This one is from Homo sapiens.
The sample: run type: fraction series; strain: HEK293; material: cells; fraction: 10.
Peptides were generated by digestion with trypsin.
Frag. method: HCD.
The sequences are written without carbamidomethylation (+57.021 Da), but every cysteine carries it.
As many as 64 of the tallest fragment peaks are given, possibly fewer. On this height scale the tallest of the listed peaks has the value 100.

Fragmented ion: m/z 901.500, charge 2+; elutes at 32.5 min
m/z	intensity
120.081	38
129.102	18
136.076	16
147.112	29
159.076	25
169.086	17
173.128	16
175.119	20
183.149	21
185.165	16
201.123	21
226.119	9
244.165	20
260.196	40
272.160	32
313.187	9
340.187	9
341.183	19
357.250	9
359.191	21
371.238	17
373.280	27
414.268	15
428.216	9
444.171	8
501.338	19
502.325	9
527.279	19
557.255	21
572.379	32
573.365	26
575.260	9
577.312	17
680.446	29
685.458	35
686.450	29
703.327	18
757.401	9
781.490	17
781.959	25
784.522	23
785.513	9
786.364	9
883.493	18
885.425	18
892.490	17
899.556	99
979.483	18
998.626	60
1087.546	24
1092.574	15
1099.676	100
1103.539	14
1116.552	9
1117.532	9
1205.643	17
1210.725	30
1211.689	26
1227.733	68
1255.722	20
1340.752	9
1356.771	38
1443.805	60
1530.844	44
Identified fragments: y1-H2O at 129.10 | y1 at 147.11 | b2 at 159.08 | int. LS-CO at 173.13 | int. LS at 201.12 | a3 at 244.17 | y2 at 260.20 | b3 at 272.16 | int. LAQ at 313.19 | b4-H2O at 341.18 | b4 at 359.19 | y3 at 373.28 | b5-H2O at 428.22 | y4 at 501.34 | b6-H2O at 557.26 | y5 at 572.38 | b6 at 575.26 | y6 at 685.46 | b7 at 703.33 | y14-NH3++ at 757.40 | y7 at 784.52 | b8-H2O at 786.36 | b9-H2O at 885.43 | precursor-H2O++ at 892.49 | y8 at 899.56 | y9 at 998.63 | y10 at 1099.68 | b11 at 1117.53 | y11 at 1227.73 | y12 at 1356.77 | y13 at 1443.81 | y14 at 1530.84
Hits:
  TGLSSEQTVN(+0.98)VLAQILK	65%
  TGLSSEQTVNVLAQ(+0.98)ILK	35%
The peaks do not settle the modification site.
Source protein: General transcription factor IIF subunit 1 (GTF2F1, P35269)
Position in protein: 482-498
Species: Homo sapiens
Neutral mass: 1800.985 Da